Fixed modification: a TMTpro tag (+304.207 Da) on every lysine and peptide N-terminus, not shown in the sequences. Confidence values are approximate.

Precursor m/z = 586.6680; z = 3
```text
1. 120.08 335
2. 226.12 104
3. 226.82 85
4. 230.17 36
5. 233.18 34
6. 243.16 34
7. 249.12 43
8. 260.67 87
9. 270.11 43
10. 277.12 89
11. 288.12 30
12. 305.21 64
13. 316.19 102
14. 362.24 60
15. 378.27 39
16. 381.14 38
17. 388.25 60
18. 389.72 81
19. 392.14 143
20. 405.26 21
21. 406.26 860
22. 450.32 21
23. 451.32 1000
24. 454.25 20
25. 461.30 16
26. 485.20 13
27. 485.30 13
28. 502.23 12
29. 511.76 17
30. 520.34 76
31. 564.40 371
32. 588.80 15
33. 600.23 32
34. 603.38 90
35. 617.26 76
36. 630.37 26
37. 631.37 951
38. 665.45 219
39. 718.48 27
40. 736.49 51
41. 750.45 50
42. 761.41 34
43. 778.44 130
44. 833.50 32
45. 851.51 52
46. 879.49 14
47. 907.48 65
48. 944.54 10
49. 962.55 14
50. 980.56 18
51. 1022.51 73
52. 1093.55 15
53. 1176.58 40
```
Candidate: TPQFEDATIK
Confidence in the match: 99%
Mods: only the fixed ones
Chemical formula: C67[13C]14H130N14[15N]4O24
Share of listed intensity explained: 85%
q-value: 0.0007
Source protein: General secretion pathway protein D (gspD, Q6MMM9)
Protein positions: 588-597
Species: Bdellovibrio bacteriovorus
Precursor neutral mass: 1756.982 Da
Stretches of unproven order: P2-Q3
Annotation: y(1) 451.32, b(3) 631.37, b(1) 406.26, y(2) 564.40, imm(F) 120.08, y(3) 665.45, int(FED) 392.14, b(4) 778.44, int(PQ) 226.12, a(3) 603.38, int(FE) 277.12, int(PQFED) 617.26, b(6) 1022.51, b(5) 907.48, tag ion 305.21, y(5) 851.51, y(4) 736.49, a(4) 750.45, int(FE-CO) 249.12, int(DAT-H2O) 270.11, b(8)-H2O 1176.58, a(1) 378.27, b(4)-NH3 761.41, y(5)-H2O 833.50, int(DAT) 288.12, y(4)-H2O 718.48, y(6) 980.56, b(7) 1093.55, y(6)-H2O 962.55, a(5) 879.49, b(2)-H2O 485.30, int(PQFE) 502.23

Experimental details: The biological source of the sample is Bdellovibrio bacteriovorus HD100. Sample conditions: strain: HD100 and K-12 MG1655; material: cell pellet; genotype: wild type; medium: Ca/HEPES buffer. Proteins were proteolysed with trypsin. The instrument in this experiment was Orbitrap Fusion Lumos.